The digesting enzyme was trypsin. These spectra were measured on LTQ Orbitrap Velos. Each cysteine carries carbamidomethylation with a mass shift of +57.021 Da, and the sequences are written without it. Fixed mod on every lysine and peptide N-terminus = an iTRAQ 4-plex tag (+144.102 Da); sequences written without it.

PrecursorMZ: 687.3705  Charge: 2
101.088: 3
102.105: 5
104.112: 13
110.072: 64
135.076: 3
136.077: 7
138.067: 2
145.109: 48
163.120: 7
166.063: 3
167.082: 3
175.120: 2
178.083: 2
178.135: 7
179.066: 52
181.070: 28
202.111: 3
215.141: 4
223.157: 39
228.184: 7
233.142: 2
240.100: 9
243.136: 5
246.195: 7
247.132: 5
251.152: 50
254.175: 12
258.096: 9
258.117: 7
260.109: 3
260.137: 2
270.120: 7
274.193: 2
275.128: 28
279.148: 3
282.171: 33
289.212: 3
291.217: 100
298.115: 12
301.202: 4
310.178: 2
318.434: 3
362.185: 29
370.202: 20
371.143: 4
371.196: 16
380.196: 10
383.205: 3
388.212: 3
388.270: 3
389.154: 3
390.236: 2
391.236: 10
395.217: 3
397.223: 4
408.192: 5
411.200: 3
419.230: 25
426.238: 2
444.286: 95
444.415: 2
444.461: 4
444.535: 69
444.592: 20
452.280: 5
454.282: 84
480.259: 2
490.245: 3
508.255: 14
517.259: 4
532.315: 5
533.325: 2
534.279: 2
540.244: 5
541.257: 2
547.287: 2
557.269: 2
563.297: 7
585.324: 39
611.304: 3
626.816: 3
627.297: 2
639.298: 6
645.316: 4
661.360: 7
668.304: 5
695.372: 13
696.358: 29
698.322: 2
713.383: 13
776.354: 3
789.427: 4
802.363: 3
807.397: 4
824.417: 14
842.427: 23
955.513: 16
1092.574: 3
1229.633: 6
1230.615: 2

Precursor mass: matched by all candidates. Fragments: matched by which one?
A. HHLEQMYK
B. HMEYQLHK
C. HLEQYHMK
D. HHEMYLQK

Answer: A
Per candidate, the matched b and y ions number 12 for A, 3 for B, 4 for C and 5 for D.

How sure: very high
Marked peaks: {"immonium H": 110.072, "immonium Y": 136.077, "tag ion": 145.109, "a1": 254.175, "y1-NH3": 274.193, "b1": 282.171, "y1": 291.217, "HLE-H2O internal": 362.185, "EQM-H2O internal": 371.143, "LEQ internal": 371.196, "HLE internal": 380.196, "EQM internal": 389.154, "a2": 391.236, "b5++": 395.217, "b2": 419.230, "y2": 454.282, "HLEQ internal": 508.255, "b3": 532.315, "b3 isotope": 533.325, "y3": 585.324, "b4": 661.360, "y4-H2O": 695.372, "y4-NH3": 696.358, "y4": 713.383, "y5-H2O": 824.417, "y5": 842.427, "y6": 955.513, "y7": 1092.574}